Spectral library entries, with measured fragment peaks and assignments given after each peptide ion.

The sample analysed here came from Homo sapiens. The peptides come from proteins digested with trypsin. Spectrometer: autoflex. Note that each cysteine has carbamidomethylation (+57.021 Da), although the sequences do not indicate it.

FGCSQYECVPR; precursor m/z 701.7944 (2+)
<pre>
pk 216.098 156
pk 278.112 89
pk 364.145 92
pk 371.236 99 "y3"
pk 390.164 124
pk 402.217 83
pk 420.189 88
pk 448.177 84
pk 487.193 88
pk 515.758 103
pk 531.261 144 "y4"
pk 537.226 104
pk 550.208 80
pk 552.220 97 "a5"
pk 572.270 83
pk 580.209 104 "b5"
pk 587.324 79
pk 592.240 81
pk 598.217 90
pk 599.756 170 "y9(2+)"
pk 600.747 111
pk 602.264 87
pk 612.345 87
pk 619.200 101
pk 626.796 95
pk 628.260 191 "y10(2+)"
pk 639.276 79
pk 647.780 93
pk 660.310 562 "y5"
pk 661.833 103
pk 664.462 146
pk 667.275 93
pk 671.332 130
pk 683.672 89
pk 684.282 90
pk 692.852 137
pk 693.782 110
pk 698.244 95
pk 734.295 96
pk 743.293 89 "b6"
pk 747.349 80
pk 749.468 94
pk 761.971 101
pk 811.347 85
pk 823.376 1000 "y6"
pk 827.292 118
pk 849.373 79
pk 870.865 88
pk 906.375 82
pk 920.416 84
pk 932.445 79
pk 951.445 134 "y7"
pk 952.426 146
pk 1000.456 86
pk 1019.402 87
pk 1019.432 159
pk 1020.450 124 "y8-H2O"
pk 1032.348 89 "b8"
pk 1038.459 415 "y8"
pk 1039.469 506 "y8 13C"
pk 1050.534 88
pk 1102.422 103
pk 1102.552 85
pk 1131.415 117 "b9"
</pre>
Confidence: 99%